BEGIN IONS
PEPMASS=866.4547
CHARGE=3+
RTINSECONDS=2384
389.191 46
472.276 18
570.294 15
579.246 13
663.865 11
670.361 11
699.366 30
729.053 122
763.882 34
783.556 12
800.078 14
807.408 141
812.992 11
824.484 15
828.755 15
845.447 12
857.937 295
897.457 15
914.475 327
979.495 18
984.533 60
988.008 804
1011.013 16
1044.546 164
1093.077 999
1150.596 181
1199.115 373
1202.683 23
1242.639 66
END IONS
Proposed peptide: ISPDPIFLTSEASSVGGFYAINRR 0.90
Mods: none; Elemental formula: C117H181N31O36; Calculated monoisotopic mass: 2596.3286 Da; Precursor mass error: +5.3 ppm; Explained intensity: 91%; Backbone bonds with an ion: 11 of 23; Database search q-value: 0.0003; Neutral mass: 2596.342 Da
Interpreted peaks: int. PDPIF = 570.294; y13(2+) = 699.366; y14(2+) = 763.882; y15(2+) = 807.408; y23(3+) = 828.755; y16(2+) = 857.937; y17(2+) = 914.475; y8-NH3 = 979.495; b9 = 984.533; y18(2+) = 988.008; y19(2+) = 1044.546; y20(2+) = 1093.077; y21(2+) = 1150.596; y22(2+) = 1199.115; y23(2+) = 1242.639

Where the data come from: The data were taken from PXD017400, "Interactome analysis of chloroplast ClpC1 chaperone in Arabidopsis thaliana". Species sampled: Arabidopsis thaliana. Conditions of this sample: material: rosette leaf, StrepTactin affinity eluate. Protease for the digest: trypsin. The data come from Q Exactive.